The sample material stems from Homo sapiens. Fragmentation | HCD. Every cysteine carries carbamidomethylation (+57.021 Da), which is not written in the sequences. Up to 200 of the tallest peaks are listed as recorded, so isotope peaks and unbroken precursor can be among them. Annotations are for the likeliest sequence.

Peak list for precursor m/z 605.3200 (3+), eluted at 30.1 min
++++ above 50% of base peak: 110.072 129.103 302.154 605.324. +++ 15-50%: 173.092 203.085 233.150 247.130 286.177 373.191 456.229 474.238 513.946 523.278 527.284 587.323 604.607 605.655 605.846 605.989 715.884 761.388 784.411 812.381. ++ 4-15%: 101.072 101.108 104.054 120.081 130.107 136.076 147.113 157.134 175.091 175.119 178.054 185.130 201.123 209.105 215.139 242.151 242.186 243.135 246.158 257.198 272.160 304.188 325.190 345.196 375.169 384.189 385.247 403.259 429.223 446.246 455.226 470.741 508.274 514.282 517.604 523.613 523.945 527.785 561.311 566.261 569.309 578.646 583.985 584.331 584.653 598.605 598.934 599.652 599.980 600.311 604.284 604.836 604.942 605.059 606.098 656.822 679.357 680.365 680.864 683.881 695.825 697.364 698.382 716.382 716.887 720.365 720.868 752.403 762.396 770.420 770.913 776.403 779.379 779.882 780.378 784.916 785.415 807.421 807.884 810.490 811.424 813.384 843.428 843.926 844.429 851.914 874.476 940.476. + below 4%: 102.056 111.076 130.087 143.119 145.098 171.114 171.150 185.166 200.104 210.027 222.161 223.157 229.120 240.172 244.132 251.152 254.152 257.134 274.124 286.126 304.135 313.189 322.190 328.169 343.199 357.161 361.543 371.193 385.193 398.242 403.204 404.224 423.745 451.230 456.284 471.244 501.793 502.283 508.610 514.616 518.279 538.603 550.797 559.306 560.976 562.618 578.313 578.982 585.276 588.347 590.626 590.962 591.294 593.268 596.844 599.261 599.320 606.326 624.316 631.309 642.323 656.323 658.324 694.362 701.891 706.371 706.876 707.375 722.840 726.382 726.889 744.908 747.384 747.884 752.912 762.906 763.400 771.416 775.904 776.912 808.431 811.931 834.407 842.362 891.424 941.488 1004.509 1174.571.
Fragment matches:
m/z 247.130: y2
m/z 384.189: y3
m/z 455.226: y4
m/z 812.381: y7
m/z 940.476: y8
m/z 470.741: y8^2
m/z 527.284: y9^2
m/z 722.840: y12^2
m/z 779.379: y13^2
m/z 843.428: y14^2
m/z 562.618: y14^3
m/z 257.198: b2
m/z 129.103: b2^2
m/z 761.388: b6
m/z 874.476: b7
m/z 559.306: b9^2
m/z 680.365: b11^2
m/z 715.884: b12^2
m/z 784.411: b13^2
m/z 229.120: y2-18
m/z 566.261: y5-18
m/z 518.279: y9-18^2
m/z 747.384: y13-64^2
m/z 811.424: y14-64^2
m/z 240.172: b2-17
m/z 429.223: b7-17^2
m/z 707.375: b12-17^2
m/z 775.904: b13-17^2
m/z 101.108: a1
m/z 583.985: precursor-64^3
m/z 599.320: precursor-18^3
m/z 322.190: internal AHI
m/z 451.230: internal LEAH
m/z 102.056: imm. E
m/z 104.054: imm. M
m/z 110.072: imm. H
m/z 111.076: imm. H isotope
m/z 385.193: y3 isotope
m/z 471.244: y8^2 isotope
m/z 527.785: y9^2 isotope
m/z 680.864: b11^2 isotope
m/z 716.382: b12^2 isotope
m/z 716.887: b12^2 2nd isotope
m/z 747.884: y13-64^2 isotope
m/z 762.396: b6 isotope
m/z 763.400: b6 2nd isotope
m/z 776.403: b13-17^2 isotope
m/z 779.882: y13^2 isotope
m/z 780.378: y13^2 2nd isotope
m/z 784.916: b13^2 isotope
m/z 785.415: b13^2 2nd isotope
m/z 811.931: y14-64^2 isotope
m/z 813.384: y7 isotope
m/z 843.926: y14^2 isotope
m/z 844.429: y14^2 2nd isotope
Top hit: KKLEM[+15.9949]DLKDLEAHID
Reliability: firm
Mods: oxidation on M5; Elemental formula: C78H132N20O27S; Error: +5.0 ppm; Intensity explained: 35%; Order taken from the database: E4-D6, L10-E11, I14-D15